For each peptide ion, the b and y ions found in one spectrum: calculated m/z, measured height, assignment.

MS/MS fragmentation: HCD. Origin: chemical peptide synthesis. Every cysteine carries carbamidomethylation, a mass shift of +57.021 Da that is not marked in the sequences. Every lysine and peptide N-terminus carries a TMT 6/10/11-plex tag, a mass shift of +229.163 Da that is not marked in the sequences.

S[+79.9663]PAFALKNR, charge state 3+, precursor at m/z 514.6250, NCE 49
175.1190 (100) y1
289.1619 (14) y2
380.2556 (3) y4²⁺
397.1686 (32) b1
415.7741 (6) y5²⁺
489.3083 (10) y6²⁺
524.8269 (9) y7²⁺
565.2584 (13) b3
573.3533 (26) y8²⁺
646.4198 (4) y3
712.3268 (5) b4
759.5038 (9) y4
830.5410 (8) y5
977.6094 (8) y6
1048.6465 (7) y7

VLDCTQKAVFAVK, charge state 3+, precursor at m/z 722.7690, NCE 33
329.2386 (43) b1
376.2757 (57) y1
442.3227 (15) b2
475.3441 (25) y2
546.3813 (30) y3
557.3496 (61) b3
610.9102 (18) y7²⁺
652.3759 (57) b7²⁺
674.9395 (7) y8²⁺
687.8944 (73) b8²⁺
693.4497 (72) y4
725.4633 (7) y9²⁺
737.4286 (92) b9²⁺
792.5181 (25) y5
805.4786 (100) y10²⁺
810.9628 (39) b10²⁺
818.4280 (6) b5
846.4814 (34) b11²⁺
862.9921 (20) y11²⁺
896.0156 (23) b12²⁺
919.5341 (61) y12²⁺
946.4865 (6) b6

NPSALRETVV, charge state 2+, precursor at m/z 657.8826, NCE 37
118.0863 (2) y1
217.1547 (6) y2
344.2131 (100) b1
434.7637 (20) b6²⁺
441.2659 (3) b2
499.2850 (11) b7²⁺
528.2979 (11) b3
549.8089 (20) b8²⁺
599.3350 (56) b4
603.3461 (4) y5
712.4191 (21) b5
716.4301 (4) y6
787.4672 (6) y7
874.4993 (6) y8
971.5520 (74) y9